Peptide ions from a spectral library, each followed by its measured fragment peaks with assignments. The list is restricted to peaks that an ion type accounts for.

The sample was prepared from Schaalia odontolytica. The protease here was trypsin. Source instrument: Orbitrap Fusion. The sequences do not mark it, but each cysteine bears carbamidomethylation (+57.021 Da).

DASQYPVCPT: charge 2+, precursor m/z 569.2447
133.042 9 = Imm-C(cam)
136.076 39 = Imm-Y
159.076 22 = a2
187.071 34 = b2
217.118 100 = y2
274.105 47 = b3
357.161 59 = internal PVC
359.139 16 = y3-H2O
377.149 43 = y3
384.151 13 = b4-H2O
402.162 13 = b4
565.228 26 = b5
573.268 26 = y5
Confidence: fairly confident, 90%

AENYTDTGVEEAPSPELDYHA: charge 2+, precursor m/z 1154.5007
136.075 4 = Imm-Y
201.087 7 = b2
315.129 17 = b3
390.178 6 = y3
618.284 9 = y5
834.327 7 = b8-H2O
844.381 36 = y7
931.412 7 = y8
1010.454 12 = y9-H2O
1028.466 100 = y9
1357.585 49 = y12
Confidence: confident, 99%